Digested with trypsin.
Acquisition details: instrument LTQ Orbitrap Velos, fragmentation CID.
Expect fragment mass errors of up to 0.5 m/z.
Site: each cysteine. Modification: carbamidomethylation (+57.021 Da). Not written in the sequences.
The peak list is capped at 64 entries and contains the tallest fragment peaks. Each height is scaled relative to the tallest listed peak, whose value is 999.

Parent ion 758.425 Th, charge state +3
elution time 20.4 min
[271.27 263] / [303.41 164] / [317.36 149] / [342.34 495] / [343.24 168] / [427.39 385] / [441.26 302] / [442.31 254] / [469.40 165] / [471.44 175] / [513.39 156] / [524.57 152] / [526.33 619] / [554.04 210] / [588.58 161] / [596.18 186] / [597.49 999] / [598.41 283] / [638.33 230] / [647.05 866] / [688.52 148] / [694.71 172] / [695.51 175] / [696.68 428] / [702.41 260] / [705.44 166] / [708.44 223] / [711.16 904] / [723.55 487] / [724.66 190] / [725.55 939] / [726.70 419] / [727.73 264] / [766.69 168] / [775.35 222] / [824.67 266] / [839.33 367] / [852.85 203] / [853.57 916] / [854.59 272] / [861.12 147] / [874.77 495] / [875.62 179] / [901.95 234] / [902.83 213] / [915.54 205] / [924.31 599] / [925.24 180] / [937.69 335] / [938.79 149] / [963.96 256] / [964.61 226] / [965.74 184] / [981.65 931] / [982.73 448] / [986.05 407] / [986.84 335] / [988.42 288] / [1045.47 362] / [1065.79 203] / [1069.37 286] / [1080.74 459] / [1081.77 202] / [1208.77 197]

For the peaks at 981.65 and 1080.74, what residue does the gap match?
A gap of 99.09 fits valine (V), residue mass 99.07.

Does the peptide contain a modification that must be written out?
Yes, it carries a heavy SILAC label on K1, a heavy SILAC label on R2 and a heavy SILAC label on R19.

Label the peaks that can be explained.
427.39 is y(3); 526.33 is y(4); 597.49 is y(5); 725.55 is y(6); 853.57 is y(7); 981.65 is y(8); 1080.74 is y(9); 1208.77 is y(10); 986.05 is y(17)++; 1069.37 is y(18)++; 303.41 is b(2); 471.44 is b(4); 696.68 is b(6); 824.67 is b(7); 469.40 is b(8)++; 1065.79 is b(9); 647.05 is b(11)++; 711.16 is b(12)++; 775.35 is b(13)++; 839.33 is b(14)++; 874.77 is b(15)++; 924.31 is b(16)++; 988.42 is b(17)++; 1045.47 is b(18)++; 964.61 is y(8)-NH3; 524.57 is b(9)-H2O++; 588.58 is b(10)-H2O++; 937.69 is b(8) or y(16)++; 598.41 is y(5) isotope; 726.70 is y(6) isotope; 854.59 is y(7) isotope; 982.73 is y(8) isotope; 1081.77 is y(9) isotope

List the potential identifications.
K(+8)R(+10)PAPQQIQQVQQQAVQNR(+10) (confidence 99%)

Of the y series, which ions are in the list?
y3, y4, y5, y6, y7, y8, y9, y10, y17 and y18.